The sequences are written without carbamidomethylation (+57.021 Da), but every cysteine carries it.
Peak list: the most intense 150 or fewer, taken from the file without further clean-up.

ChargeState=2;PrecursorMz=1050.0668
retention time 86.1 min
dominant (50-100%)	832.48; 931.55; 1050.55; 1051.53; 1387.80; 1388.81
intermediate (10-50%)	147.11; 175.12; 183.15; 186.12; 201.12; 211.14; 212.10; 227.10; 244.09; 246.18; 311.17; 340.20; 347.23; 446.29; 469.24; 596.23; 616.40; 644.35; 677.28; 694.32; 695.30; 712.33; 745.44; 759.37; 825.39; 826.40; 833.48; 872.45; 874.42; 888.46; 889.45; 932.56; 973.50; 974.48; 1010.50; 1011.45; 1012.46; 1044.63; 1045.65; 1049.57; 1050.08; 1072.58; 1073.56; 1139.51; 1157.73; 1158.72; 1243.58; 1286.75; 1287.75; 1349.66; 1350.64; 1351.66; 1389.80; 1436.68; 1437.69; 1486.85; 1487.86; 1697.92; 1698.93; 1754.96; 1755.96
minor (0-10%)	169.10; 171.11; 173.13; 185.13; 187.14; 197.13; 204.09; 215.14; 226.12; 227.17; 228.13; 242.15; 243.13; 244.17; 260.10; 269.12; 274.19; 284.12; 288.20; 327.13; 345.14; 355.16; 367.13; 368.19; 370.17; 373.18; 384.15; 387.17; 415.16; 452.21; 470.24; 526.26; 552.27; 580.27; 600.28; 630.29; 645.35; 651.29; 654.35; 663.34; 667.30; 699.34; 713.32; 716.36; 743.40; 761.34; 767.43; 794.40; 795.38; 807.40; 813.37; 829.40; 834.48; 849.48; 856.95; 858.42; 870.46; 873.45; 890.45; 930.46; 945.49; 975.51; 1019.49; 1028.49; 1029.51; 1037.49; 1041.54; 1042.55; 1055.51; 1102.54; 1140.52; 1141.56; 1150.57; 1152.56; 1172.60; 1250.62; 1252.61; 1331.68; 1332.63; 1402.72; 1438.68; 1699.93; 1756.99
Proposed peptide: DQTGPNVTELLVSEGLVTVK, probability 0.99
Precursor mass error: +1.6 ppm
Intensity explained: 44%
Bond coverage: 16 of 19
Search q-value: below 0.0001
Precursor neutral mass: 2098.119 Da
Ions assigned:
y1 147.11
GL internal 171.11
VT-28 internal 173.13
VT internal 201.12
PN internal 212.10
EL-28 internal 215.14
LL internal 227.17
EL internal 243.13
b2 244.09
y2 246.18
GPN internal 269.12
PNV internal 311.17
b3-18 327.13
b3 345.14
y3 347.23
GPNV internal 368.19
TGPN internal 370.17
b4-18 384.15
y4 446.29
b6-17 596.23
y6 616.40
b7-18 694.32
b7-17 695.30
b7 712.33
y7 745.44
b8 813.37
y8 832.48
y8 13C 833.48
y8 13C2 834.48
y16^2 849.48
y9 931.55
y9 13C 932.56
b10-18 1037.49
precursor-17^2 1041.54
y10 1044.63
b10 1055.51
b11-18 1150.57
y11 1157.73
y11 13C 1158.72
b12-17 1250.62
y12 1286.75
y12 13C 1287.75
y13 1387.80
y13 13C 1388.81
y13 13C2 1389.80
y14 1486.85
y14 13C 1487.86
y17 1754.96
y17 13C 1755.96

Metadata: Sample from Nasonia vitripennis. The protease here was trypsin. Tandem mass spectra were obtained on Q Exactive HF.